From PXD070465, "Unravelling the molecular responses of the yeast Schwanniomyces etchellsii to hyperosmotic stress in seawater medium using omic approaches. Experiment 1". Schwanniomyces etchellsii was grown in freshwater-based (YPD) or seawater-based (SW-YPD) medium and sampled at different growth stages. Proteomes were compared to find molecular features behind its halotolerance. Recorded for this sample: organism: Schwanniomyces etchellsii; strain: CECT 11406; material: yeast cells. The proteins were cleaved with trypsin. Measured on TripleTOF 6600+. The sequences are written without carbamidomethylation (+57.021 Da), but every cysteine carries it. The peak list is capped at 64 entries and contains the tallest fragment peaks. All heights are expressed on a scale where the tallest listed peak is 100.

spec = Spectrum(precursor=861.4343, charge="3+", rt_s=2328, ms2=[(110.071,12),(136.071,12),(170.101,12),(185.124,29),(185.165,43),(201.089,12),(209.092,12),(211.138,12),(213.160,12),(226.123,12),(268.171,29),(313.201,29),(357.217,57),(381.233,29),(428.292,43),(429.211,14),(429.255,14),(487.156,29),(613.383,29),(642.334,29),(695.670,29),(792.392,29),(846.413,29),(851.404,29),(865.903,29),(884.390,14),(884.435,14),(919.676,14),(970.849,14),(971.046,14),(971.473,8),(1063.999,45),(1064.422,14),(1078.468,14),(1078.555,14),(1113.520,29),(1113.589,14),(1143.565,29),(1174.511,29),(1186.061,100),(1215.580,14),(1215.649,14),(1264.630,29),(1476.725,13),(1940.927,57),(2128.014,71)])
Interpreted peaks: 851.404 -> y7 | 865.903 -> y14++ | 1940.927 -> y16 +PI | 1063.999 -> y18++ +GE | 1113.520 -> y19++ +V | 213.160 -> b2 +VL | 357.217 -> b4 +GS | 642.334 -> b7 +VGE | 185.165 -> a2 | 110.071 -> immonium H
Putative IDs:
#1 VLGSVGEPIAAEVWHWYNDNIGR (90%)
Intensity explained: 29%
Bonds covered: 6 of 22
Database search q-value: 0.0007
Precursor neutral mass: 2581.281 Da
Order not fixed by the main ion series: V1-L2, G3-S4, G6-E7, P8-I9, A10-W16, Y17-R23